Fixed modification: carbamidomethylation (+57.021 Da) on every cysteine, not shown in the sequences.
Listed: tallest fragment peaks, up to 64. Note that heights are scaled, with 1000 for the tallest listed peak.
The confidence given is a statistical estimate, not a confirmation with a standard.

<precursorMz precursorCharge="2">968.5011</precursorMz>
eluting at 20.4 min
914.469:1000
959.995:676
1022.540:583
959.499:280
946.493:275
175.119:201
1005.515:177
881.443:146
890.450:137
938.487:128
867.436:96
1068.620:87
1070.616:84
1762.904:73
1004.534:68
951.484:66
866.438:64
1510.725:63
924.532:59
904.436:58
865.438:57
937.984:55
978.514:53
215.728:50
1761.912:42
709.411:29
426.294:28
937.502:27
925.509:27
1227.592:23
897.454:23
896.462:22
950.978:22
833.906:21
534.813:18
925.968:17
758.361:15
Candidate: LRRPGETPDPAAAATQER
P(correct): 0.90
Other candidates: none found
Molecular formula: C80H134N28O28 | Theoretical neutral mass: 1934.9922 Da | Error: -2.4 ppm | Matched intensity: 71% | Cleavages seen: 5 of 17 | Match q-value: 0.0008 | Source protein: FMN dependent NADH:quinone oxidoreductase (azoR, Q0RN11) | Measured neutral mass: 1934.988 Da | Stretches of unproven order: L1-R2, P4-E6, T7-D9, P10-E17
Matched peaks:
914.469: y_9
959.995: prec-NH3²⁺
1022.540: b_9
959.499: prec-H2O²⁺
175.119: y_1
1005.515: b_9-NH3
881.443: b_17²⁺
1762.904: b_17 iso1
1004.534: b_9-H2O
1510.725: y_15
1761.912: b_17
709.411: b_6
426.294: b_3
1227.592: y_12
897.454: y_9-NH3
896.462: y_9-H2O
833.906: y_16²⁺

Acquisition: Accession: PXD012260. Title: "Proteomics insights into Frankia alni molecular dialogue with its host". Organism of origin: Frankia alni ACN14a. Experimental condition: strain: ACN14a. The proteins underwent trypsin digestion. The instrument was Q Exactive.